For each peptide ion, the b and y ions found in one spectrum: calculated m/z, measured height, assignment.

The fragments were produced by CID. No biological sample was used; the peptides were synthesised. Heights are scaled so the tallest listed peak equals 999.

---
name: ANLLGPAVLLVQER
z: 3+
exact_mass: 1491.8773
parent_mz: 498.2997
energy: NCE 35
mz_array: [175.119, 186.087, 266.148, 299.171, 304.162, 322.690, 379.232, 412.255, 428.766, 432.220, 464.285, 512.811, 531.289, 541.322, 566.330, 597.864, 637.367, 644.373, 654.406, 711.427, 736.435, 757.457, 849.519, 962.603]
intensity_array: [42, 85, 85, 149, 106, 106, 213, 213, 106, 489, 64, 85, 999, 553, 42, 510, 213, 319, 340, 21, 191, 64, 213, 42]
label: ["y1", "b2", "y4 2+", "b3", "y2", "y5 2+", "y6 2+", "b4", "y7 2+", "y3", "y8 2+", "y9 2+", "y4", "y10 2+", "b6", "y11 2+", "b7", "y5", "y12 2+", "y13 2+", "b8", "y6", "b9", "b10"]

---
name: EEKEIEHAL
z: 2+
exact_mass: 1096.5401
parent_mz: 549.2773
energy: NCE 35
mz_array: [203.139, 340.198, 420.235, 448.211, 469.241, 483.730, 484.756, 582.325, 711.367]
intensity_array: [166, 166, 333, 166, 333, 999, 833, 333, 333]
label: ["y2", "y3", "y7 2+", "b7 2+", "y4", "b8 2+", "y8 2+", "y5", "y6"]

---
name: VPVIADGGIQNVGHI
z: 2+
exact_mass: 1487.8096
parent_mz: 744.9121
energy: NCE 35
mz_array: [269.161, 296.197, 326.182, 409.281, 425.251, 480.318, 539.294, 540.775, 595.345, 597.317, 646.852, 652.366, 667.352, 679.365, 695.378, 709.388, 780.436, 822.472, 837.458, 894.479, 950.531, 1009.506, 1064.573, 1080.543, 1163.642, 1193.627, 1220.663, 1292.696, 1389.749]
intensity_array: [40, 140, 150, 170, 70, 140, 170, 40, 340, 60, 30, 50, 180, 549, 679, 60, 90, 140, 200, 629, 120, 749, 100, 999, 190, 539, 60, 190, 20]
label: ["y2", "b3", "y3", "b4", "y4", "b5", "y5", "y11 2+", "b6", "y12 2+", "y13 2+", "b7", "y6", "b14 2+", "y14 2+", "b8", "y7", "b9", "y8", "y9", "b10", "y10", "b11", "y11", "b12", "y12", "b13", "y13", "y14"]

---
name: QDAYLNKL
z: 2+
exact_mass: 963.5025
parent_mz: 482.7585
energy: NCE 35
mz_array: [244.093, 260.197, 315.130, 325.697, 361.216, 374.240, 417.211, 418.729, 487.324, 591.277, 650.387, 705.320, 721.424, 833.415, 836.451]
intensity_array: [110, 180, 80, 20, 50, 559, 999, 20, 210, 60, 200, 70, 200, 90, 50]
label: ["b2", "y2", "b3", "y5 2+", "y6 2+", "y3", "b7 2+", "y7 2+", "y4", "b5", "y5", "b6", "y6", "b7", "y7"]

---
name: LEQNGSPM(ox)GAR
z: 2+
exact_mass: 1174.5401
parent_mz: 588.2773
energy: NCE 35
mz_array: [175.119, 243.134, 246.156, 274.136, 303.178, 371.193, 450.213, 467.214, 485.235, 531.735, 542.257, 547.266, 629.289, 634.298, 691.319, 805.362, 873.377, 933.421, 1001.436]
intensity_array: [24, 169, 12, 24, 120, 132, 72, 734, 144, 72, 84, 999, 169, 277, 421, 470, 48, 229, 60]
label: ["y1", "b2", "y2", "y5 2+", "y3", "b3", "y4", "y9 2+", "b4", "y10 2+", "b5", "y5", "b6", "y6", "y7", "y8", "b8", "y9", "b10"]

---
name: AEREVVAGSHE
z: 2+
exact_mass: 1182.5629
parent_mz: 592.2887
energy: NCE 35
mz_array: [250.609, 285.119, 300.143, 349.677, 357.188, 372.151, 378.206, 429.173, 492.249, 500.210, 518.762, 585.299, 599.278, 684.367, 755.405, 812.426, 827.389, 899.458, 1036.517]
intensity_array: [30, 470, 20, 30, 40, 130, 30, 130, 300, 729, 999, 210, 110, 649, 340, 230, 180, 849, 70]
label: ["y5 2+", "y2", "y6 2+", "y7 2+", "b3", "y3", "b7 2+", "y4", "y9 2+", "y5", "b10 2+", "b5", "y6", "b6", "b7", "b8", "y8", "b9", "b10"]

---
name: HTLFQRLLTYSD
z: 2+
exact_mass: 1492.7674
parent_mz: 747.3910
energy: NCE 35
mz_array: [239.114, 352.198, 384.140, 448.759, 485.188, 499.266, 505.301, 555.825, 571.796, 598.272, 627.325, 628.338, 637.356, 680.872, 711.356, 783.426, 867.457, 896.510, 995.516, 1009.594, 1110.642, 1142.584, 1255.668, 1273.705, 1356.716]
intensity_array: [171, 57, 86, 57, 114, 57, 200, 485, 29, 86, 86, 999, 970, 657, 57, 114, 143, 171, 143, 742, 200, 314, 685, 29, 257]
label: ["b2", "b3", "y3", "b7 2+", "y4", "b4", "b8 2+", "b9 2+", "y9 2+", "y5", "b5", "y10 2+", "b10 2+", "b11 2+", "y6", "b6", "y7", "b7", "y8", "b8", "b9", "y9", "y10", "b10", "y11"]

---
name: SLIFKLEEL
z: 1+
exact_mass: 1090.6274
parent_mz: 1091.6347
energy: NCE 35
mz_array: [314.207, 461.276, 589.371, 631.366, 702.455, 778.435, 831.497, 891.519, 960.540]
intensity_array: [20, 90, 110, 160, 480, 260, 509, 70, 999]
label: ["b3", "b4", "b5", "y5", "b6", "y6", "b7", "y7", "b8"]